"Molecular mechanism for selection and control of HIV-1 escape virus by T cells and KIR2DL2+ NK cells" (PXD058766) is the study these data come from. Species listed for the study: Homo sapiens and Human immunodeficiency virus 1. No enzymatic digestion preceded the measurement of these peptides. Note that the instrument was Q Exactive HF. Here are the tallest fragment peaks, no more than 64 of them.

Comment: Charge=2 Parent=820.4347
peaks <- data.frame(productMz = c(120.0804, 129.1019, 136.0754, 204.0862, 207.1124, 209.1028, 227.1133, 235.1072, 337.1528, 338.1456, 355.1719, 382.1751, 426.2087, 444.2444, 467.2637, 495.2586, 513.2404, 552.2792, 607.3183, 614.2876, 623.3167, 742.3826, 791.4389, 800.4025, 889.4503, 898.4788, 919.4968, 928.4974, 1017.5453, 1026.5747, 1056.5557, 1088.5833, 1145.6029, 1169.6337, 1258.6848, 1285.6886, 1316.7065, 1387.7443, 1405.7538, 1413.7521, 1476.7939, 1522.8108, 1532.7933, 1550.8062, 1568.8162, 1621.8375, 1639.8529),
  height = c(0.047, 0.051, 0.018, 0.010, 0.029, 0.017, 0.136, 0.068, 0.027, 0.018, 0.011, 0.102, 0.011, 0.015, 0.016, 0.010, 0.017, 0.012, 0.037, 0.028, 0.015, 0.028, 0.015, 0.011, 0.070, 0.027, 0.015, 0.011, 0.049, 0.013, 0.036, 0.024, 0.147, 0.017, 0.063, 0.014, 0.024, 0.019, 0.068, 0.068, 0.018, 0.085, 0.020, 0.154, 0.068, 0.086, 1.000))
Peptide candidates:
1) YAFLGAKFKTSAQHA - 99%
Modifications: none | Precursor error: +1.8 ppm | Order taken from the database: none
Matched peaks:
- immonium F, 120.08
- immonium Y, 136.08
- a2, 207.11
- y2-H2O, 209.10
- y2, 227.11
- b2, 235.11
- y3-NH3, 338.15
- y3, 355.17
- b3, 382.18
- y4, 426.21
- a4, 467.26
- b4, 495.26
- y5, 513.24
- b5, 552.28
- y6, 614.29
- b6, 623.32
- y7, 742.38
- y8, 889.45
- b8, 898.48
- y9, 1017.55
- b9, 1026.57
- y10, 1088.58
- y11, 1145.60
- y12, 1258.68
- b12, 1285.69
- y13-H2O, 1387.74
- y13, 1405.75
- b13, 1413.75
- y14, 1476.79
- a14, 1522.81
- b14-H2O, 1532.79
- b14, 1550.81
- p, 1639.85